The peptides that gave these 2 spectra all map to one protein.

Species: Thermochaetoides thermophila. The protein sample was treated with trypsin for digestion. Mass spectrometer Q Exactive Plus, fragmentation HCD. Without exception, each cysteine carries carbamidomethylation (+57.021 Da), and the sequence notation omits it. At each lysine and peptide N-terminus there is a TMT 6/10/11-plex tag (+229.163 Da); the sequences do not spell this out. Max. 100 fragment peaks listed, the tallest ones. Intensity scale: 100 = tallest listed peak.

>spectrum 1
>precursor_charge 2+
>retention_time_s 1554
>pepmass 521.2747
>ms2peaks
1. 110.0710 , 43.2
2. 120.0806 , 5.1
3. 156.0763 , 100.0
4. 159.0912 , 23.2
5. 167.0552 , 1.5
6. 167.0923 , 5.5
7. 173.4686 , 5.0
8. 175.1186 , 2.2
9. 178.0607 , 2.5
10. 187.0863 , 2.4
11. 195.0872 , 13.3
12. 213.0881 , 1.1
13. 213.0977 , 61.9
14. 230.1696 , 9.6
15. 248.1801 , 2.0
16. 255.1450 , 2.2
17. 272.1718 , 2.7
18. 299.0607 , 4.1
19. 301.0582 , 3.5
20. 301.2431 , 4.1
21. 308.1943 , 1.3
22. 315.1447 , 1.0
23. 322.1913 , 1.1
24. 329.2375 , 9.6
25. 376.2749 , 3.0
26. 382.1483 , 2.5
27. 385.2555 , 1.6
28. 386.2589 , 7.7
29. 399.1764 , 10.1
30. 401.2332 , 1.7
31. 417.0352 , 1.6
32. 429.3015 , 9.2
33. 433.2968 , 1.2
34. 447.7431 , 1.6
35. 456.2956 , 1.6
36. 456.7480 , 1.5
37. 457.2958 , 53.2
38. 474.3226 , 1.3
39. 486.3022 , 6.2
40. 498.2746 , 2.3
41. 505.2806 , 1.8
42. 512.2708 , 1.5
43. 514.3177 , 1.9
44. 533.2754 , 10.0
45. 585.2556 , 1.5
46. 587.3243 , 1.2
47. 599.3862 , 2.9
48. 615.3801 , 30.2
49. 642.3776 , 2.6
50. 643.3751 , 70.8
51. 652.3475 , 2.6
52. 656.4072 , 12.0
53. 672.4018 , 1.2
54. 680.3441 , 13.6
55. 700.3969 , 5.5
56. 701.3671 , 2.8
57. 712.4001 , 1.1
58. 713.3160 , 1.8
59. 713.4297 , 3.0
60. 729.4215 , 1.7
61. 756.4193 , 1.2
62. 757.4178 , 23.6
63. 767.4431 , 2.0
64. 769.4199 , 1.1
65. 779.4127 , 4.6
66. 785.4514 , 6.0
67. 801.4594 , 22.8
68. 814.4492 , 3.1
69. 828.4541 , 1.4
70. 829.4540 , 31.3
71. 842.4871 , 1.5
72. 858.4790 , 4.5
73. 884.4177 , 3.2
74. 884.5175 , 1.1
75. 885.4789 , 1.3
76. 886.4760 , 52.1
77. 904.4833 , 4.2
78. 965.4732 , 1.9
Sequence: VGAWWGH, 0.99
Peak annotations: 156.08 (y(1) +H); 213.10 (y(2) +G); 399.18 (y(3) +W); 585.26 (y(4) +W); 713.32 (y(6) +GA); 329.24 (b(1) +V); 386.26 (b(2) +G); 457.30 (b(3) +A); 643.38 (b(4) +W); 829.45 (b(5) +W); 886.48 (b(6) +G); 195.09 (y(2)-H2O); 301.24 (a(1)); 429.30 (a(3)); 615.38 (a(4)); 801.46 (a(5)); 858.48 (a(6)); 512.27 (precursor-H2O 2+); 315.14 (internal GAW); 110.07 (immonium H); 159.09 (immonium W); 230.17 (whole tag)

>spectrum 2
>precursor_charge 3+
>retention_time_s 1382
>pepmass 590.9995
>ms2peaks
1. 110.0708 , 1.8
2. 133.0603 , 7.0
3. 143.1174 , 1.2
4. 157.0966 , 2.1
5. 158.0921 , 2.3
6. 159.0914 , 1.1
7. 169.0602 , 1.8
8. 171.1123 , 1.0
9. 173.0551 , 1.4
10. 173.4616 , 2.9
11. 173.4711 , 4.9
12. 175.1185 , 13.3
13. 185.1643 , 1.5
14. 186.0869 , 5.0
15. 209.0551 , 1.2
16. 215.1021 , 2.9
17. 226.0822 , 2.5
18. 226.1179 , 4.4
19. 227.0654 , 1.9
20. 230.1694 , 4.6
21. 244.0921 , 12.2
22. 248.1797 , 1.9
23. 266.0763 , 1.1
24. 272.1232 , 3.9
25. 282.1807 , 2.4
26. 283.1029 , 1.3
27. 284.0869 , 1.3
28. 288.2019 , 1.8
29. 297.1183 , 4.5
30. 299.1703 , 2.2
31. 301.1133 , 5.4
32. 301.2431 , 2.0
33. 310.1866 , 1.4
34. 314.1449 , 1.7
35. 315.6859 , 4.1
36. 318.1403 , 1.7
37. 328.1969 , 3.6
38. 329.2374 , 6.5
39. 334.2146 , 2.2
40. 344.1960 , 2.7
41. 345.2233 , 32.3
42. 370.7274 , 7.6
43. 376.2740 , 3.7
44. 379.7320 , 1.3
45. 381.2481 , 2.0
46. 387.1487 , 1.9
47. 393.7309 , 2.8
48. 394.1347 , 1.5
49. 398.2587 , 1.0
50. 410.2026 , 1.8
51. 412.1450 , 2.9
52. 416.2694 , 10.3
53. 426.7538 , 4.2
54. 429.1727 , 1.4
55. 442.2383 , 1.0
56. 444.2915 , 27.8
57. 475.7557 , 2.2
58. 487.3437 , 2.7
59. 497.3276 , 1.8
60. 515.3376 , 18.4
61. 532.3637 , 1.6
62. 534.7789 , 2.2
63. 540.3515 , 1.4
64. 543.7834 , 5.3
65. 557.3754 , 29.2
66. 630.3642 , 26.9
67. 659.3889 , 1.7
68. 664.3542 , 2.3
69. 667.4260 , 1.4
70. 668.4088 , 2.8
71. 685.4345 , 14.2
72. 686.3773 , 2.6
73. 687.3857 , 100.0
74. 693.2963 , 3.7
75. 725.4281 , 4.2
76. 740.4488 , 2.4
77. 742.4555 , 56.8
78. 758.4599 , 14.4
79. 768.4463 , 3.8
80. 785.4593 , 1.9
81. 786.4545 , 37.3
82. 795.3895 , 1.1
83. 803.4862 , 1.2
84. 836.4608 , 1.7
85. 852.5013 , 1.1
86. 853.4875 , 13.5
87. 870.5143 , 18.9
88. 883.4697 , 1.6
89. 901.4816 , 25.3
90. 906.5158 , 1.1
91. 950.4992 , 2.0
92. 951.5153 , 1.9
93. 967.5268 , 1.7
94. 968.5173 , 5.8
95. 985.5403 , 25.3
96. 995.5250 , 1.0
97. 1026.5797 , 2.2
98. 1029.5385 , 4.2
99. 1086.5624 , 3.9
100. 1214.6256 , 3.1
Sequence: VSVN(deam)GVDQGQLVGIR, 0.99
Peak annotations: 175.12 (y(1) +R); 288.20 (y(2) +I); 345.22 (y(3) +G); 444.29 (y(4) +V); 557.38 (y(5) +L); 685.43 (y(6) +Q); 742.46 (y(7) +G); 870.51 (y(8) +Q); 985.54 (y(9) +D); 329.24 (b(1) +V); 416.27 (b(2) +S); 515.34 (b(3) +V); 630.36 (b(4) +N(deam)); 687.39 (b(5) +G); 786.45 (b(6) +V); 901.48 (b(7) +D); 1029.54 (b(8) +Q); 1086.56 (b(9) +G); 1214.63 (b(10) +Q); 158.09 (y(1)-NH3); 328.20 (y(3)-NH3); 540.35 (y(5)-NH3); 668.41 (y(6)-NH3); 725.43 (y(7)-NH3); 853.49 (y(8)-NH3); 967.53 (y(9)-H2O); 968.52 (y(9)-NH3); 398.26 (b(2)-H2O); 497.33 (b(3)-H2O); 768.45 (b(6)-H2O); 883.47 (b(7)-H2O); 301.24 (a(1)); 487.34 (a(3)); 659.39 (a(5)); 758.46 (a(6)); 143.12 (internal GI-CO); 157.10 (internal GV); 171.11 (internal GI); 173.06 (internal N(deam)G); 186.09 (internal QG); 215.10 (internal VN(deam)); 244.09 (internal DQ); 272.12 (internal VN(deam)G); 299.17 (internal GQL); 301.11 (internal DQG); 314.14 (internal QGQ); 387.15 (internal N(deam)GVD); 429.17 (internal DQGQ); 230.17 (whole tag)

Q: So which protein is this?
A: lytic cellulose monooxygenase (C4-dehydrogenating) (CTHT_0000930, G0RYX6, Chaetomium thermophilum).

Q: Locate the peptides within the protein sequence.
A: VSVNGVDQGQLVGIR (22-36), VGAWWGH (74-80).

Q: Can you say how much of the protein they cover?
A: 22 of its 309 residues (7%).